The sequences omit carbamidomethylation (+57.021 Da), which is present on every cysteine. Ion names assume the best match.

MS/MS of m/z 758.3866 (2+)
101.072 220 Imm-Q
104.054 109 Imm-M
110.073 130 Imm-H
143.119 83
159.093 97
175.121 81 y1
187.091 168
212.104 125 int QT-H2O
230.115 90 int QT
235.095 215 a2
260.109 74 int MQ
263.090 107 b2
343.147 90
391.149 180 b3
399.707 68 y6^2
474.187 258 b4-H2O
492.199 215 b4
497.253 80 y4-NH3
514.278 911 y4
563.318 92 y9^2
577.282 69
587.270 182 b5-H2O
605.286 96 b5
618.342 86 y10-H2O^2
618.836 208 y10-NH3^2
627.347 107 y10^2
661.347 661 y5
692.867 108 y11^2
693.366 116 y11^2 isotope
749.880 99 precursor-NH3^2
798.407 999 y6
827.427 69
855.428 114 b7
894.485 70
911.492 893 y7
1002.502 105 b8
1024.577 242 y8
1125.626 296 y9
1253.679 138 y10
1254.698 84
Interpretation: MMQTILHFPQNR
How sure: 99%
Competing matches: none
PTMs: none
Chemical formula: C66H106N20O17S2
Monoisotopic mass: 1514.7486 Da
Mass error: +6.6 ppm
Intensity explained: 91%
Backbone bonds with an ion: 9 of 11
Protein: Nucleolar pre-ribosomal-associated protein 1 (URB1, O60287)
Residues: 1602-1613
Protein's organism: Homo sapiens
Precursor neutral mass: 1514.759 Da

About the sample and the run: The sample was prepared from Homo sapiens. Experimental condition: extract: whole proteome; method: triplex SILAC (light/medium/heavy), basic reversed-phase fractionation, Q Exactive; silac mix: light lenalidomide 1 uM, medium lenalidomide 10 uM, heavy DMSO; fraction: 01. Digestion of the proteins employed trypsin. Fragmentation by HCD.